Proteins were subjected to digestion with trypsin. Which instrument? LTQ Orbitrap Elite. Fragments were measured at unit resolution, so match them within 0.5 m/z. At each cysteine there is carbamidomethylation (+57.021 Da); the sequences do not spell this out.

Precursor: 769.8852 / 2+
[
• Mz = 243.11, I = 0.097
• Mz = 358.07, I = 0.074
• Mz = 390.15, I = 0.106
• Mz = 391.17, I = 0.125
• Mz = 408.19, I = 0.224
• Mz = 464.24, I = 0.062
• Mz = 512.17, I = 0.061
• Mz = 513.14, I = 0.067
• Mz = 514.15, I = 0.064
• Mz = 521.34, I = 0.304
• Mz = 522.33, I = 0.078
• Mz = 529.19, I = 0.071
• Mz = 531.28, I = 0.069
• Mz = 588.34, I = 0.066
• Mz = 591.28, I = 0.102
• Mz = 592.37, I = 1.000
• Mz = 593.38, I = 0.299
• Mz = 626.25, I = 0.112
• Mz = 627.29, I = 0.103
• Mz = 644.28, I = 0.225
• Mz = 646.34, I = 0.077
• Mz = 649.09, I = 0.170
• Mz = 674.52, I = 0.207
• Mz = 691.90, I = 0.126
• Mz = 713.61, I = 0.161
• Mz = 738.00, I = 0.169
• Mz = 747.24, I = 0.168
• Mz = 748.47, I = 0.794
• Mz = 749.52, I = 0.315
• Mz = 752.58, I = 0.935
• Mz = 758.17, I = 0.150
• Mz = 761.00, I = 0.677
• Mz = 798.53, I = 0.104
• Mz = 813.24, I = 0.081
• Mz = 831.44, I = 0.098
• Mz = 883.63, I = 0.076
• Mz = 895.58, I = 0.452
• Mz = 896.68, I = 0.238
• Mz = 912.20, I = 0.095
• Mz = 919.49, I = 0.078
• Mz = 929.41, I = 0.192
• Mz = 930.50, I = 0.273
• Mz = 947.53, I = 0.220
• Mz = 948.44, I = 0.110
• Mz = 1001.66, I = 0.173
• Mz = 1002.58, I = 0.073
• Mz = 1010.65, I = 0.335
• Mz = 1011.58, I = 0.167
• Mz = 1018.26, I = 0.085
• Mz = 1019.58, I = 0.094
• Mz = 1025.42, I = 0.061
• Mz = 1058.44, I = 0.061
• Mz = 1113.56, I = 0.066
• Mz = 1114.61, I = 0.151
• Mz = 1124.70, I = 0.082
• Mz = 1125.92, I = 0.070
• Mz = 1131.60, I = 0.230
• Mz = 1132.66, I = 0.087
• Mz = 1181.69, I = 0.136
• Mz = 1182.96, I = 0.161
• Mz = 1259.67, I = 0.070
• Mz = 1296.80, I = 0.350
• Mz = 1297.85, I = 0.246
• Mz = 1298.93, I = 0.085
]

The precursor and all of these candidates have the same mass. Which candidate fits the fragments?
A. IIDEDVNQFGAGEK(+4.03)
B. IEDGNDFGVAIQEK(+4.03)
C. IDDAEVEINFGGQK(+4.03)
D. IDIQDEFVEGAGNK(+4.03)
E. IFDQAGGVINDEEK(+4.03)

Answer B: IEDGNDFGVAIQEK(+4.03).

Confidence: confident
Assigned peaks: b2 = 243.11, b3 = 358.07, y3-NH3 = 391.17, y3 = 408.19, b5-NH3 = 512.17, y4 = 521.34, y4 13C = 522.33, b5 = 529.19, y11^2 = 591.28, y5 = 592.37, y5 13C = 593.38, b6-H2O = 626.25, b6 = 644.28, y12^2 = 649.09, y6-NH3 = 674.52, y13^2 = 713.61, y7 = 748.47, y7 13C = 749.52, parent-H2O^2 = 761.00, b8-NH3 = 831.44, y8 = 895.58, y8 13C = 896.68, a9 = 919.49, b9-H2O = 929.41, b9-NH3 = 930.50, b9 = 947.53, b9 13C = 948.44, y9 = 1010.65, y9 13C = 1011.58, b11-H2O = 1113.56, b11-NH3 = 1114.61, y10 = 1124.70, b11 = 1131.60, b11 13C = 1132.66, y11 = 1181.69, b12 = 1259.67, y12 = 1296.80, y12 13C = 1297.85